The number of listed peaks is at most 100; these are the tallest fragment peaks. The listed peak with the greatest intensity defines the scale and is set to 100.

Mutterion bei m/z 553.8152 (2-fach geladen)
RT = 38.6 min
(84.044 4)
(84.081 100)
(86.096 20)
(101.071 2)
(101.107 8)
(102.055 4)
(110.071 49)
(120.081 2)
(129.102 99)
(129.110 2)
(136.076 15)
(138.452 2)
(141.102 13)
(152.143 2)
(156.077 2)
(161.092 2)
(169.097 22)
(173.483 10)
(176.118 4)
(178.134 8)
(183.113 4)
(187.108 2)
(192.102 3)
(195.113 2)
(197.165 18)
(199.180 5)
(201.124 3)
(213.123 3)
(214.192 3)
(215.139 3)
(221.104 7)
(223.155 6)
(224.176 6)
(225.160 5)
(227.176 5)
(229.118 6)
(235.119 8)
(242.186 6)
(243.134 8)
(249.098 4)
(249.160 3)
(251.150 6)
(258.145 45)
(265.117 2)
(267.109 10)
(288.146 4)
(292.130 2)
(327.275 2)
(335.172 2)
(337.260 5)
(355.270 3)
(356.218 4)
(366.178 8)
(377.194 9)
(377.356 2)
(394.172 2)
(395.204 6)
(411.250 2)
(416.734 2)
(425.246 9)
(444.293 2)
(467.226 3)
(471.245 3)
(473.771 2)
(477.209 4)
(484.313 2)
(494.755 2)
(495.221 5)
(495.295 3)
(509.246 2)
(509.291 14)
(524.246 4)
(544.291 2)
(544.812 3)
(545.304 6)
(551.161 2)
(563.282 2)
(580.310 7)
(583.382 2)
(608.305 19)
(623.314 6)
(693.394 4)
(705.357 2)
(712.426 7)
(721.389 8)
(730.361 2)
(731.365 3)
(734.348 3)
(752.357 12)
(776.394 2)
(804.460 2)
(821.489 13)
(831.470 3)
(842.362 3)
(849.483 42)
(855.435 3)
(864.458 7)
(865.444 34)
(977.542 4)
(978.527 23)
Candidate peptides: {"KLLEVEHPAA": "99%"}
Modified residues: none; Calculated mass: 1105.6132 Da; Precursor error: +2.4 ppm; Share of listed intensity explained: 55%; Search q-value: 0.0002; Protein: T-complex protein 1 subunit alpha (TCP1, P17987); Residues: 63-72
Identified fragments:
84.044 → immonium E-H2O
84.081 → immonium K-NH3
86.096 → immonium L/I
101.107 → a1
102.055 → immonium E
110.071 → immonium H
161.092 → y2
214.192 → a2
224.176 → b2-H2O
225.160 → b2-NH3
242.186 → b2
258.145 → y3
327.275 → a3
337.260 → b3-H2O
355.270 → b3
356.218 → internal LLE
366.178 → internal VEH
377.194 → y4-H2O
395.204 → y4
416.734 → b7-NH3++
425.246 → b7++
471.245 → internal LEVE
473.771 → b8++
484.313 → b4
495.221 → internal EVEH
509.291 → b9++
524.246 → y5
544.812 → p-H2O++
545.304 → p-NH3++
583.382 → b5
623.314 → y6
712.426 → b6
734.348 → y7-H2O
752.357 → y7
821.489 → a7
831.470 → b7-H2O
849.483 → b7
865.444 → y8
978.527 → y9

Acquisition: Source species: Homo sapiens. Conditions of this sample: run type: fraction series; strain: SK-N-MC expressing HLA-A*02:01; material: cells; health: Ewing sarcoma; treatment: interferon gamma; dose: 100 IU/mL; time: 24 h; extract: HLA class I peptides (bb7.2 immunoprecipitation); fraction: 5. Peptides analyzed as is, no protease digest. The measurements used Orbitrap Fusion as the mass spectrometer and HCD for fragmentation.